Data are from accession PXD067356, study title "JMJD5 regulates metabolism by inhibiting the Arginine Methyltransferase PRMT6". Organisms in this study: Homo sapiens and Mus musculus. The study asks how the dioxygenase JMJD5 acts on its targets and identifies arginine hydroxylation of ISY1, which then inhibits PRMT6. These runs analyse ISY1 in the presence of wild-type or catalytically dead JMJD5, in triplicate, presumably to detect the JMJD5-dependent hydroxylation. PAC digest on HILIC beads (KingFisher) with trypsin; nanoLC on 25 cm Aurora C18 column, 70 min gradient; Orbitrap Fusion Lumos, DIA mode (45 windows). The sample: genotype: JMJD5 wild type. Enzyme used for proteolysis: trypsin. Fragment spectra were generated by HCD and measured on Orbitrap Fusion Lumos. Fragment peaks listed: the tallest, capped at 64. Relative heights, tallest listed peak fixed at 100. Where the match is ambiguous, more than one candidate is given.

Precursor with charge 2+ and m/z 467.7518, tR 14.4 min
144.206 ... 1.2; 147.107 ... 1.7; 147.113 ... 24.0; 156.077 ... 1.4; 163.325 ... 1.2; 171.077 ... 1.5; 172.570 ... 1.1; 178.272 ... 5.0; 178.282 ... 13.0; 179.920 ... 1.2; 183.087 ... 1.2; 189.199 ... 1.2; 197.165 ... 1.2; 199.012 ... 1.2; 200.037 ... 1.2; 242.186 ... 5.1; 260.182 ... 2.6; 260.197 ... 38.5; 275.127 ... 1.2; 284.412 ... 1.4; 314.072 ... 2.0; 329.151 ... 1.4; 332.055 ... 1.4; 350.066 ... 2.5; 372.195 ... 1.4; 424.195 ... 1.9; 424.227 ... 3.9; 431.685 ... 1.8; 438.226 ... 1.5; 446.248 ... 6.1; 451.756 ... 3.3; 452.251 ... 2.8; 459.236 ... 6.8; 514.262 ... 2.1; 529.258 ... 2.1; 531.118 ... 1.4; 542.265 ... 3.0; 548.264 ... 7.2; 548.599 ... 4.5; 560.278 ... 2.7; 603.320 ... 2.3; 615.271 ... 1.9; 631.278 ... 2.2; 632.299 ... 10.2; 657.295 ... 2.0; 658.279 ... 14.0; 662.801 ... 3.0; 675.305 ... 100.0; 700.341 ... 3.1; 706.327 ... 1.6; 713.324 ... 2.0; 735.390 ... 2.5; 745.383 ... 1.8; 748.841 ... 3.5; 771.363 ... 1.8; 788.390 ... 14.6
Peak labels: [(147.113, "y1 +K"), (260.197, "y2 +L"), (735.390, "y7"), (372.195, "b3 +(carb)-RTA"), (560.278, "b5 +ST"), (675.305, "b6 +D"), (788.390, "b7 +L"), (242.186, "y2-H2O"), (542.265, "b5-H2O"), (657.295, "b6-H2O"), (658.279, "b6-NH3"), (329.151, "b6-H2O^2"), (771.363, "b7-NH3")]
Proposed sequence: (carb)-RTASTDLK - 85%
Mods: carbamylation on the N-terminus; Formula: C37H67N13O15; Monoisotopic mass: 933.4880 Da; Precursor error: +1.2 ppm; Cleavages seen: 5 of 7; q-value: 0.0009; Protein: Rab11 family-interacting protein 1 (RAB11FIP1, Q6WKZ4); Residues the ladder does not order: T2-A3, S4-T5